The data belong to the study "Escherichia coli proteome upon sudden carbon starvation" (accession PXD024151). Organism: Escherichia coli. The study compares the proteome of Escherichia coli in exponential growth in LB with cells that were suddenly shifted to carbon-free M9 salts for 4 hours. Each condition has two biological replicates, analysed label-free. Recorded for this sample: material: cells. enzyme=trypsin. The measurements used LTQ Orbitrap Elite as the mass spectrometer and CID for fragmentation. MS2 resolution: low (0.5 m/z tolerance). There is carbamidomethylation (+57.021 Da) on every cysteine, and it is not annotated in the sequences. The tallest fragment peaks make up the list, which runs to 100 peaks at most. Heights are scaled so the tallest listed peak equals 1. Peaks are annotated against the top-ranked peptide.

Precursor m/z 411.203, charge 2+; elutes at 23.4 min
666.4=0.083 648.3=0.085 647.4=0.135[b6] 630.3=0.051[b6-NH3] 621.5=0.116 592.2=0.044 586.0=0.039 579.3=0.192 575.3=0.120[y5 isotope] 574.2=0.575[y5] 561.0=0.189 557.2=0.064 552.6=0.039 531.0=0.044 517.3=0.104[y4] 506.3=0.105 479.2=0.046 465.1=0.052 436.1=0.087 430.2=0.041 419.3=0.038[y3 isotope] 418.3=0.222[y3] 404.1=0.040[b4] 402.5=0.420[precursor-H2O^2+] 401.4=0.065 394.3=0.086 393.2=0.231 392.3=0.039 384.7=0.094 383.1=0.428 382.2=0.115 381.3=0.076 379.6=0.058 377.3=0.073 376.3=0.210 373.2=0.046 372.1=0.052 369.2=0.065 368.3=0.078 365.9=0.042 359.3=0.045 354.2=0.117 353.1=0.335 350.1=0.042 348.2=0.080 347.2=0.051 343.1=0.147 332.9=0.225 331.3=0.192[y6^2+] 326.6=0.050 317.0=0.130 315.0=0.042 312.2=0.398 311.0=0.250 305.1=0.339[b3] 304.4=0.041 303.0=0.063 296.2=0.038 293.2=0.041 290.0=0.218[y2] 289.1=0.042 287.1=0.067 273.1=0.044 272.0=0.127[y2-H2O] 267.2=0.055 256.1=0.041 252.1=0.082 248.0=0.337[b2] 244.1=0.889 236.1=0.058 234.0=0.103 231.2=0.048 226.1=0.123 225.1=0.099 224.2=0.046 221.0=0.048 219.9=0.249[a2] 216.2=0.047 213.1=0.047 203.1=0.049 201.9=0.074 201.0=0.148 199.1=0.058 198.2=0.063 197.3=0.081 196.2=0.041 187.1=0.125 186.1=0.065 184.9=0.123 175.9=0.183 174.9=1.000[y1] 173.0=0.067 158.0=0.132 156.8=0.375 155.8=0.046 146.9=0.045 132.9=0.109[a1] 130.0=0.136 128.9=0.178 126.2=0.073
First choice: CSGVKDR, high
Elemental formula: C31H56N12O12S
Monoisotopic mass: 820.3861 Da
Share of listed intensity explained: 32%
Cleavages seen: 6 of 6
From protein: Small ribosomal subunit protein uS12 (rpsL, P0A7S5)
Location: 104-110
Organism: Escherichia coli
Observed mass: 820.391 Da
Order not shown by the fragments: none